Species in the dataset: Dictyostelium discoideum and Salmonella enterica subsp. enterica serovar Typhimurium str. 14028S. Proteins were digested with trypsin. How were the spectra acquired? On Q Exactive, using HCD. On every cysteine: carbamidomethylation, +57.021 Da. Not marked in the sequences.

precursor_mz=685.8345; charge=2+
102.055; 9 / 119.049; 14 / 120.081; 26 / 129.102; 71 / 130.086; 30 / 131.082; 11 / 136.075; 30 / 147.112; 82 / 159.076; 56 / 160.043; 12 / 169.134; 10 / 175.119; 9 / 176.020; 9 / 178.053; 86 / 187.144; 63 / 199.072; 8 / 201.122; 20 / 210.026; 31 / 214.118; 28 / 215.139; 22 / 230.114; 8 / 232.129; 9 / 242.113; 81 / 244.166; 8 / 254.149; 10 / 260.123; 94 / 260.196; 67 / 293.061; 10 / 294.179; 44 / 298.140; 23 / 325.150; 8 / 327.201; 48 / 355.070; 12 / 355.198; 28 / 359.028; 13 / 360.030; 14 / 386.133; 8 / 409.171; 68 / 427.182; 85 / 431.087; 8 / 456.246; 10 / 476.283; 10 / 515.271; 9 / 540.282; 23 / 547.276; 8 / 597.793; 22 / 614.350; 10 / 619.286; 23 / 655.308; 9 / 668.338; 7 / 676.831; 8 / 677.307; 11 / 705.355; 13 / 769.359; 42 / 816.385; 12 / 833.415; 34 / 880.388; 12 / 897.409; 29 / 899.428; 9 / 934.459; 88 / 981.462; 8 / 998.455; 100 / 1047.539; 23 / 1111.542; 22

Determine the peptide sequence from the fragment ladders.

Precursor record: m/z 685.8345 | charge 2+ | neutral mass 1369.654 Da.

The y ions, taken from the C-terminus, build up from water plus a proton (19.018):
y1 147.112: +128.094 = K
y2 294.179: +147.067 = F
y4 540.282: +246.103 = a gap consistent with M(+15.99) + V
y5 655.308: +115.026 = D
y6 769.359: +114.051 = N
y7 897.409: +128.050 = Q
y8 998.455: +101.046 = T
y9 1111.542: +113.087 = L/I
Remainder from the last y ion to MH+: 259.12 = a gap consistent with K + M

b series (read from the N-terminus; start 1.007, a proton):
b2 159.076: +158.069 = a gap consistent with A + S, or G + T
b3 260.123: +101.047 = T

Sequence with mass gaps: <gap 158.069>TLTQND<gap 246.103>FK. Any L could be I.

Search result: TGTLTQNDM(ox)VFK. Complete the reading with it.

TG accounts for the 158.069 gap (calc. 158.069).
M(ox)V accounts for the 246.103 gap (calc. 246.104).
The peptide's calculated mass is 1369.655 Da.

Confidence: high, 99%
Assignments: y8 998.455; b3 260.123; y8-CH4SO 934.459; y1 147.112; b3-H2O 242.113; y1-H2O 129.102; internal TL-CO 187.144; b2 159.076; y2 294.179; y6 769.359; y7-CH4SO 833.415; y1-NH3 130.086; y7 897.409; b4-H2O 355.198; immonium F 120.081; y9-CH4SO 1047.539; y4 540.282; y10-H2O^2+ 597.793; y9 1111.542; internal TL 215.139; y6-CH4SO 705.355; y7-NH3 880.388; a2 131.082; y4-CH4SO 476.283; b5-H2O 456.246; y5 655.308; a3 232.129; prec-H2O^2+ 676.831; internal TQ 230.114